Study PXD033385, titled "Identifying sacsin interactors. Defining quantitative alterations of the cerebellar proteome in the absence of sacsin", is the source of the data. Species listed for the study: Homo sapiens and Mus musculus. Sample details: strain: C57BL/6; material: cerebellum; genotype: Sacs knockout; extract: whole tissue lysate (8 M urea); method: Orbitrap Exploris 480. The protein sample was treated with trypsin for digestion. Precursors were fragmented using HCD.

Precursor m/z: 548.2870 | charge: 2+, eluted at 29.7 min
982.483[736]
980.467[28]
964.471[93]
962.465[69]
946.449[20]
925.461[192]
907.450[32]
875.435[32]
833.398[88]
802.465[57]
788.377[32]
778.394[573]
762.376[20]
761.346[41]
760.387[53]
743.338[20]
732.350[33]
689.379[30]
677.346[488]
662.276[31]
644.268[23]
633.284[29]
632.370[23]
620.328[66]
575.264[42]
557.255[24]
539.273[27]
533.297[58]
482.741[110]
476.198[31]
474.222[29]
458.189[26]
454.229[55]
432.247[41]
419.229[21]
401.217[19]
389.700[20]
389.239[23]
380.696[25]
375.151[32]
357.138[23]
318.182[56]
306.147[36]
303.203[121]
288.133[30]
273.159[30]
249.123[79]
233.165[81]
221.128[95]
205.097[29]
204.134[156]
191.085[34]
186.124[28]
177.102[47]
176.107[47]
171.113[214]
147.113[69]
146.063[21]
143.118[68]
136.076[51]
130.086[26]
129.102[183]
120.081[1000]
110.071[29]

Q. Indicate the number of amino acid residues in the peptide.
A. 11 residues.

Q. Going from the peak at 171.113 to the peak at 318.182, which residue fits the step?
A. The residue matching the gap of 147.069 is phenylalanine (F), residue mass 147.068.

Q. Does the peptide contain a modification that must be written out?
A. No.

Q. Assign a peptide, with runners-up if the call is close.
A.
1. IGFTGSTEVGK - 0.90

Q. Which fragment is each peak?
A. 120.081 immonium F | 129.102 y1-H2O+ | 130.086 y1-NH3+ | 143.118 a2+ | 147.113 y1+ | 171.113 b2+ | 177.102 GF-CO internal | 186.124 y2-H2O+ | 204.134 y2+ | 205.097 GF internal | 221.128 FT-CO internal | 249.123 FT internal | 288.133 GFT-H2O internal | 303.203 y3+ | 306.147 GFT internal | 318.182 b3+ | 375.151 GSTE internal | 380.696 y8-H2O++ | 389.700 y8++ | 401.217 b4-H2O+ | 419.229 b4+ | 432.247 y4+ | 454.229 y9-H2O++ | 482.741 y10-H2O++ | 533.297 y5+ | 620.328 y6+ | 677.346 y7+ | 760.387 y8-H2O+ | 778.394 y8+ | 907.450 y9-H2O+ | 925.461 y9+ | 964.471 y10-H2O+ | 982.483 y10+

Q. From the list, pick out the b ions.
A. b2, b3 and b4.